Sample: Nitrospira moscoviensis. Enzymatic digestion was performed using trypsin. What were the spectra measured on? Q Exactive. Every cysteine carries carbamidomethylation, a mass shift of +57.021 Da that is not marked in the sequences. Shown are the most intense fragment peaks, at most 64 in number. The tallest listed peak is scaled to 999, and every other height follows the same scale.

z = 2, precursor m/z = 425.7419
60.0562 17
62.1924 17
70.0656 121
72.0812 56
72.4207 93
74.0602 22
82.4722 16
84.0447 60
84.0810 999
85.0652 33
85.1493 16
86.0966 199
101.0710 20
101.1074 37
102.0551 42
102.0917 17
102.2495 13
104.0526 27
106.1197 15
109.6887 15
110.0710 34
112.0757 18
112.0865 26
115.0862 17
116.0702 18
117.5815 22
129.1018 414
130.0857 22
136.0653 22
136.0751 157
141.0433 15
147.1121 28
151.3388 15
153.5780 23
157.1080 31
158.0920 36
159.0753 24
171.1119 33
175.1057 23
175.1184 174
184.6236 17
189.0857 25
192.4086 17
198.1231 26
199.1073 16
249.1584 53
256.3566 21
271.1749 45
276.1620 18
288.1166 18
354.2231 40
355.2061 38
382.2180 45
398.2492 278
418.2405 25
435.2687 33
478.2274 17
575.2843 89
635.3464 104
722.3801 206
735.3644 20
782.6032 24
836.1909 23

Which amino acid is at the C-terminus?
Arginine, symbol R.

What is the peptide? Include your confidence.
KSAEFLR (confidence 99%)

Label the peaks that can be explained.
84.0447 [imm. E-H2O], 84.0810 [imm. K-NH3], 86.0966 [imm. L/I], 101.1074 [a1], 102.0551 [imm. E], 112.0865 [imm. R-NH3], 157.1080 [y1-H2O], 158.0920 [y1-NH3], 175.1184 [y1], 198.1231 [b2-H2O], 199.1073 [b2-NH3], 271.1749 [y2-NH3], 288.1166 [int SAE], 418.2405 [y3-NH3], 435.2687 [y3], 635.3464 [y5], 722.3801 [y6]

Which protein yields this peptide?
ATP synthase gamma chain (atpG, A0A0K2G6Y5), residues 98 to 104.

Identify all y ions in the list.
y1, y3, y5 and y6.

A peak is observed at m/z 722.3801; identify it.
Peak at m/z 722.3801, assigned y6: the last 6 residues (SAEFLR), charge 1+.